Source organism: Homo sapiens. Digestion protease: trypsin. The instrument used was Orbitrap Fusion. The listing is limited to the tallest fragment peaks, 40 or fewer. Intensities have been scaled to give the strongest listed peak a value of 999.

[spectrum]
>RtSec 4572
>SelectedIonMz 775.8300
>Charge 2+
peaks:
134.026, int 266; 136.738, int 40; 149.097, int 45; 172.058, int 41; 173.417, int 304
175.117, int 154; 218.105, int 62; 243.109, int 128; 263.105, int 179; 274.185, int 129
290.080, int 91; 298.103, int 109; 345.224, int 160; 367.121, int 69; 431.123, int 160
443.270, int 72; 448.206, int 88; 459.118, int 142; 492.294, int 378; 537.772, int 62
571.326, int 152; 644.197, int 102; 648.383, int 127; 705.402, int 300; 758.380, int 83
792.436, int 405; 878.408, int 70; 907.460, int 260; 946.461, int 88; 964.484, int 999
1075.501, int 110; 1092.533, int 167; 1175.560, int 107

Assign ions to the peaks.
175.12: y1 +R; 274.19: y2 +V; 345.22: y3 +A; 492.29: y4 +F; 648.38: y6 +GV; 705.40: y7 +G; 792.44: y8 +S; 907.46: y9 +D; 964.48: y10 +G; 1092.53: y11 +Q; 298.10: b3 +[Gln->pyro-Glu]-QDA; 459.12: b4 +C[Carboxymethyl]; 644.20: b6 +QG; 537.77: y11-H2O++; 431.12: a4; 290.08: internal C[Carboxymethyl]Q

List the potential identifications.
[Gln->pyro-Glu]-QDAC[Carboxymethyl]QGDSGGVFAVR
Confidence: 99%